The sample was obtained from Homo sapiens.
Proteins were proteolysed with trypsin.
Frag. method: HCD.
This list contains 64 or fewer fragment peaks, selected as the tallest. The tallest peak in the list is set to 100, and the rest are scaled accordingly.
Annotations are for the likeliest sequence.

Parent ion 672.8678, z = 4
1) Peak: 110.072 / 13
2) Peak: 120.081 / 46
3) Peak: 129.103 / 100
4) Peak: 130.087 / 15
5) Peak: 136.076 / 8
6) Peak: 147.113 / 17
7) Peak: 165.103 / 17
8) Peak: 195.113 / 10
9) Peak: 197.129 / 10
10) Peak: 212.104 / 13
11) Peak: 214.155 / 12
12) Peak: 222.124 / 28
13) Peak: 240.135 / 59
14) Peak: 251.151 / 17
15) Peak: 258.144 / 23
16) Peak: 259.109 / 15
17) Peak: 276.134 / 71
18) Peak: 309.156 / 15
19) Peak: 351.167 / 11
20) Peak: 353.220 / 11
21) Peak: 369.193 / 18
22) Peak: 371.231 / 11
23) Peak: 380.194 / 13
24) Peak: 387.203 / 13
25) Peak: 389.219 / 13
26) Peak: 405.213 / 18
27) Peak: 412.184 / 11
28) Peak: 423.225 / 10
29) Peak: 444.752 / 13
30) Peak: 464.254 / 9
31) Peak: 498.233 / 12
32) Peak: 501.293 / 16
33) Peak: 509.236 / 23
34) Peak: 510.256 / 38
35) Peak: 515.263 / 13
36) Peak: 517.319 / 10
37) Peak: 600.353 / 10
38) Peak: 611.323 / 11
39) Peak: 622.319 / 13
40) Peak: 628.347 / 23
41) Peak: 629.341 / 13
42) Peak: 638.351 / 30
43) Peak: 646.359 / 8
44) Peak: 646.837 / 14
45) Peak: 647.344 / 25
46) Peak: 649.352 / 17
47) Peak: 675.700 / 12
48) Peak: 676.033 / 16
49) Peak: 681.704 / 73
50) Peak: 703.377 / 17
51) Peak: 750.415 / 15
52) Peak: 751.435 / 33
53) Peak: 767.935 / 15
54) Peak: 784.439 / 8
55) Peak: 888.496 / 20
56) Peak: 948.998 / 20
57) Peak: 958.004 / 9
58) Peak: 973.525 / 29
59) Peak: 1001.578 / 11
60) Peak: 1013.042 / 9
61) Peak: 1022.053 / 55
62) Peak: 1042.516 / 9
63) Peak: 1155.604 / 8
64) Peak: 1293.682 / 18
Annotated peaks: 129.103 -> y1-H2O, 681.704 -> y17+++, 276.134 -> int(FQ), 240.135 -> b2-H2O, 1022.053 -> y17++, 120.081 -> Imm-F, 510.256 -> y4, 751.435 -> y6, 638.351 -> y5, 973.525 -> y16++, 647.344 -> y10++, 258.144 -> b2, 628.347 -> b5-H2O, 509.236 -> int(PPNAE), 888.496 -> y7, 1293.682 -> y10, 405.213 -> b3, 251.151 -> y6+++, 147.113 -> y1, 649.352 -> y16+++, 501.293 -> y8++, 130.087 -> y1-NH3, 767.935 -> y12++, 309.156 -> int(PPN), 110.072 -> Imm-H, 389.219 -> int(FQI), 387.203 -> b3-H2O, 212.104 -> int(PN), 515.263 -> b4-H2O, 444.752 -> y7++, 622.319 -> int(PPNAEL), 380.194 -> int(ELH), 412.184 -> int(PNAE), 353.220 -> int(ELK-H2O), 1001.578 -> y8, 371.231 -> int(ELK), 423.225 -> y3, 195.113 -> int(PP), 1013.042 -> y17-H2O++, 646.359 -> b5, 136.076 -> Imm-Y
Call: EKFQIPPNAELKYELHLKSFEK (confident)
PTMs: none | Theoretical neutral mass: 2687.4323 Da | Mass error: +3.6 ppm | Cleavages seen: 13 of 21 | Neutral mass: 2687.442 Da